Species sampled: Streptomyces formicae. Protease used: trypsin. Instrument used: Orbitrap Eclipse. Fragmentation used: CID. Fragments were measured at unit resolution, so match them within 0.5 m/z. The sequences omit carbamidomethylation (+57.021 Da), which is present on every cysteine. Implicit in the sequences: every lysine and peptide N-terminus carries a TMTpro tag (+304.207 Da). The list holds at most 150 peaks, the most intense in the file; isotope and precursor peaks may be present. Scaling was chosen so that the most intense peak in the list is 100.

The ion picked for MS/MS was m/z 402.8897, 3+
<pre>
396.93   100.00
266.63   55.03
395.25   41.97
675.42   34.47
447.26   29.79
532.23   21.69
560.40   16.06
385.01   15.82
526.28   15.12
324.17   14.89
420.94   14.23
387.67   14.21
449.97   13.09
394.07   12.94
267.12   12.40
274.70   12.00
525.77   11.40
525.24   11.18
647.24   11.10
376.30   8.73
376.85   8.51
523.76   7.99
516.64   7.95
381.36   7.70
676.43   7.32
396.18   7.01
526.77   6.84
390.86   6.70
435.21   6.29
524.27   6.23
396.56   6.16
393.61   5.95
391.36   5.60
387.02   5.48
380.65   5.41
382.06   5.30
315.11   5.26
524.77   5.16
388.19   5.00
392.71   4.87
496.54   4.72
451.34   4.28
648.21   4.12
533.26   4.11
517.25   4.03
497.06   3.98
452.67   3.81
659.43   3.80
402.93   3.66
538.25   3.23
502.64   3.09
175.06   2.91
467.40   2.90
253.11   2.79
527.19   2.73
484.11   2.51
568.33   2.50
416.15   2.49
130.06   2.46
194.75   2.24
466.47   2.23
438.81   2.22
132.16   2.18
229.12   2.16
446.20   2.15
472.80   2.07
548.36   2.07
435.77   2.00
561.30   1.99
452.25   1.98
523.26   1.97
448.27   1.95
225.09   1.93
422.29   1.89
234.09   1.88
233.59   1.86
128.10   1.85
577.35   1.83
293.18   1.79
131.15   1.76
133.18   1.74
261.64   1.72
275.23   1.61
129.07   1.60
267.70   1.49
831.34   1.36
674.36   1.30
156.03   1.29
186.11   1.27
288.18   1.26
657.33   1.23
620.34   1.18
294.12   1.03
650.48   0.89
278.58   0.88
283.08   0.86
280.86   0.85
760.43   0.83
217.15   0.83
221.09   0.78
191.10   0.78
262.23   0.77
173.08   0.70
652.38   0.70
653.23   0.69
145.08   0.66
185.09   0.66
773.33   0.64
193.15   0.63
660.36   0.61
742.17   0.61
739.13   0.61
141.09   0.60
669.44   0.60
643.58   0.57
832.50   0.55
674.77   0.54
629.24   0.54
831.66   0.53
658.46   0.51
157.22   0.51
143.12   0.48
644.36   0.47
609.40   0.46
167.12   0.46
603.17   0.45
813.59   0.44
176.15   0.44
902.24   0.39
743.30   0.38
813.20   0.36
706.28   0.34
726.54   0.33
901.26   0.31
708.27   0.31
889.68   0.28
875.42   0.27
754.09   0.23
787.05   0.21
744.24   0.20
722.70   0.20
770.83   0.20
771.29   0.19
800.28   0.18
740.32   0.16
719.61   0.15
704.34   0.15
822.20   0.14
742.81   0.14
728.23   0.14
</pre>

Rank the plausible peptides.
AALDHGYR
Match probability: 99%
Other candidates: none found

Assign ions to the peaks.
prec-18^3 = 396.93, y4^2 = 266.63, y3 = 395.25, b4 = 675.42, b2 = 447.26, y4 = 532.23, b3 = 560.40, y5^2 = 324.17, y5 = 647.24, b1 = 376.30, b4+i = 676.43, y3+i = 396.18, y5+i = 648.21, y4+i = 533.26, y1 = 175.06, b3+i = 561.30, b2+i = 448.27

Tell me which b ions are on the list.
b1, b2, b3 and b4.

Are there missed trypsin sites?
None.

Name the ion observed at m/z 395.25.
At m/z 395.25: y3, corresponding to the last 3 residues (GYR), charge 1+.